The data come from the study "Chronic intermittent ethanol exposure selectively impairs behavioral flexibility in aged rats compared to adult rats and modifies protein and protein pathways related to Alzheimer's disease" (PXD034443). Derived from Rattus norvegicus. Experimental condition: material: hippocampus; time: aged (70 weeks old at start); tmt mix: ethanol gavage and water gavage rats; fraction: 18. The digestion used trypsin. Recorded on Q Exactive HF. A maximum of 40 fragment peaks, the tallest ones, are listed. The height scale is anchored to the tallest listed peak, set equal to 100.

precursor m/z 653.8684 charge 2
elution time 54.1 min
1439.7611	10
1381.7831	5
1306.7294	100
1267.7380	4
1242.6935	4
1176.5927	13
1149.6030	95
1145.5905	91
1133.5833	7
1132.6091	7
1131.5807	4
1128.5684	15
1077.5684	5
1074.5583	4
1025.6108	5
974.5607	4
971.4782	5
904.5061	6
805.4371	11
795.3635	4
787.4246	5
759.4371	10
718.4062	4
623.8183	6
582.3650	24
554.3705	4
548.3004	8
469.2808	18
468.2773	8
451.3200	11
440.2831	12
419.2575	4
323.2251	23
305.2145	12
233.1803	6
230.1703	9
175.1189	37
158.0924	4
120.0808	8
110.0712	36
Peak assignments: y1+ +R 175.1189; y7+ 759.4371; b1+ +(+304.21)-N 419.2575; b2+ +E 548.3004; b4+ +LG 718.4062; b5+ +S 805.4371; b6+ +V 904.5061; b8+ +LD 1132.6091; y1-NH3+ 158.0924; b5-H2O+ 787.4246; precursor+ 1306.7294; intact tag 305.2145
Top candidate: (+304.21)-NELGSVLDR
P(correct): 0.90
Precursor mass error: +0.7 ppm
Intensity explained: 32%
Backbone bonds with an ion: 6 of 8
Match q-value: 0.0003
Residues whose order the peaks leave open: L3-G4, L7-D8